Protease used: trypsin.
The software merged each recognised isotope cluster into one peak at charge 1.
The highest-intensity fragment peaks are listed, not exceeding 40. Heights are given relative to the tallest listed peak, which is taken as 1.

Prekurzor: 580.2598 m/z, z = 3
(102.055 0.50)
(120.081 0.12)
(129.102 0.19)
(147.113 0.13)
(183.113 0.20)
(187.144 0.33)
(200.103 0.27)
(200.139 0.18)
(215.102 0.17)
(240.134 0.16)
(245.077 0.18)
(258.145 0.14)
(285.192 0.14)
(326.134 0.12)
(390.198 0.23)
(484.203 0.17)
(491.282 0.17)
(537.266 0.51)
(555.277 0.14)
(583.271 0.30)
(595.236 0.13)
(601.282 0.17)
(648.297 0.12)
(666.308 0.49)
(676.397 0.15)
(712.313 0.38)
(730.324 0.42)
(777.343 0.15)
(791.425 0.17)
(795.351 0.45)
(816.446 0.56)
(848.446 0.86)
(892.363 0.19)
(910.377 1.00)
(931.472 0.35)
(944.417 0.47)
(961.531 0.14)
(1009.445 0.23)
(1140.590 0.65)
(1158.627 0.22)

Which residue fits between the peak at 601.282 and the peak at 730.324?
The spacing comes out at 129.042. That corresponds to glutamate (E), residue mass 129.043.

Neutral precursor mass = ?
By the relation M = (m/z − 1.00728) × 3, M is 1737.758 Da.

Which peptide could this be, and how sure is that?
EKEDVEVDEEFNEK, probability 99%

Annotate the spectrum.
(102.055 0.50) [a1]
(120.081 0.12) [imm(F)]
(129.102 0.19) [y1-H2O]
(147.113 0.13) [y1]
(183.113 0.20) [unassigned]
(187.144 0.33) [unassigned]
(200.103 0.27) [unassigned]
(200.139 0.18) [unassigned]
(215.102 0.17) [internal DV]
(240.134 0.16) [b2-H2O]
(245.077 0.18) [internal ED]
(258.145 0.14) [b2]
(285.192 0.14) [unassigned]
(326.134 0.12) [unassigned]
(390.198 0.23) [y3]
(484.203 0.17) [b4-H2O]
(491.282 0.17) [unassigned]
(537.266 0.51) [y4]
(555.277 0.14) [unassigned]
(583.271 0.30) [b5-H2O]
(595.236 0.13) [unassigned]
(601.282 0.17) [b5]
(648.297 0.12) [y5-H2O]
(666.308 0.49) [y5]
(676.397 0.15) [unassigned]
(712.313 0.38) [b6-H2O]
(730.324 0.42) [b6]
(777.343 0.15) [y6-H2O]
(791.425 0.17) [unassigned]
(795.351 0.45) [y6]
(816.446 0.56) [unassigned]
(848.446 0.86) [unassigned]
(892.363 0.19) [y7-H2O]
(910.377 1.00) [y7]
(931.472 0.35) [unassigned]
(944.417 0.47) [b8]
(961.531 0.14) [unassigned]
(1009.445 0.23) [y8]
(1140.590 0.65) [unassigned]
(1158.627 0.22) [unassigned]

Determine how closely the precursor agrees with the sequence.
Using the theoretical m/z of 580.2600, one obtains an error of -0.3 ppm.

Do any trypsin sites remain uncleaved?
The count is 1, after K2.

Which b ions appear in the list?
b2, b5, b6 and b8.

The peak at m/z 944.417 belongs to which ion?
The m/z 944.417 peak is b8, meaning the first 8 residues (EKEDVEVD), charge 1+.